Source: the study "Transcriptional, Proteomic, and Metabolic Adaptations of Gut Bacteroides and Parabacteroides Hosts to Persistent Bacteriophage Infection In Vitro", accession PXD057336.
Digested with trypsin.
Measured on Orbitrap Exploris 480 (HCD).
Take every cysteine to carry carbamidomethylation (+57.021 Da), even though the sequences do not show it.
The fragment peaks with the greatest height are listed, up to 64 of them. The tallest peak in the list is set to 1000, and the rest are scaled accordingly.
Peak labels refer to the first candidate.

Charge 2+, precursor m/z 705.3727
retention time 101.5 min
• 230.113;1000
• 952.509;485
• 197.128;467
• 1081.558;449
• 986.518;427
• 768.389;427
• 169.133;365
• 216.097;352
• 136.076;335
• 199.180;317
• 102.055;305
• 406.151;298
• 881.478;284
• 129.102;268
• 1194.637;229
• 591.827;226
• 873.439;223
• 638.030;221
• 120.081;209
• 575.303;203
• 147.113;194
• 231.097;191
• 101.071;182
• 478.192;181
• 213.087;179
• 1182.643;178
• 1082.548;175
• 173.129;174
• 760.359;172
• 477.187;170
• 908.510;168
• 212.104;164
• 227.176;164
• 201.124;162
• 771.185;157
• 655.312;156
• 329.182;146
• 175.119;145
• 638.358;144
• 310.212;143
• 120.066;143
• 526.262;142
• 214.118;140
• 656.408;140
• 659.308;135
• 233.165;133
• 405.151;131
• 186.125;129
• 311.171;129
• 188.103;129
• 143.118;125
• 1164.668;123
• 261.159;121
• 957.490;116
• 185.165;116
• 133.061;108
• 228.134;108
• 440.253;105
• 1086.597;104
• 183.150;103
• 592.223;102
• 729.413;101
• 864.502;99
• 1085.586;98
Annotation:
102.055: imm. E
136.076: imm. Y
175.119: y1
188.103: a2
216.097: b2
311.171: b3-H2O
329.182: b3
526.262: y4
768.389: y6
881.478: y7
952.509: y8
1081.558: y9
1194.637: y10
Rank 1: NTLEAIIESYTR
Assignment confidence: highly likely
Mods: none
Molecular formula: C61H100N16O22
Calculated mass: 1408.7198 Da
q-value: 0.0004
Residues the ladder does not order: N1-T2, I7-E8, S9-T11